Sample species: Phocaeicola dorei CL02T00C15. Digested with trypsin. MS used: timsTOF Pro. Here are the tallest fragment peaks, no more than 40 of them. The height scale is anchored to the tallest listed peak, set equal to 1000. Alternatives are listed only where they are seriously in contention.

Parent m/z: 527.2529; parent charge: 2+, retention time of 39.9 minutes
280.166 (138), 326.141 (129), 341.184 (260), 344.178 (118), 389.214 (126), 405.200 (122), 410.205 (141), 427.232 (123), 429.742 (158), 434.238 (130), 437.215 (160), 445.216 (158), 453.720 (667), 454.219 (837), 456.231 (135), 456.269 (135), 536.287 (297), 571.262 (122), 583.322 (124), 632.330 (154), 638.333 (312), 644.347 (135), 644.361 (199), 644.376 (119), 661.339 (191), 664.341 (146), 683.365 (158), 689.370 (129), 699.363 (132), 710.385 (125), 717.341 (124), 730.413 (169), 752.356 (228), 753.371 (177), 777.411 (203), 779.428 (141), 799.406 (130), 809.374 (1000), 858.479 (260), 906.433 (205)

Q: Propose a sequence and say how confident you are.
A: FPGDTVFDR
Certainty: 0.99
Next best: none close

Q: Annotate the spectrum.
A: 437.215 y3; 536.287 y4; 752.356 y6; 809.374 y7; 405.200 y7 2+; 906.433 y8; 453.720 y8 2+

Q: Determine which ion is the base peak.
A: mz=809.374; ion=y7; description=the last 7 residues (GDTVFDR), charge 1+

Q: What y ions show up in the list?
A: y3, y4, y6, y7 and y8.

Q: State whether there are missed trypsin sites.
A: None present.

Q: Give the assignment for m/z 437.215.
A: m/z 437.215 corresponds to y3, i.e. the last 3 residues (FDR), charge 1+.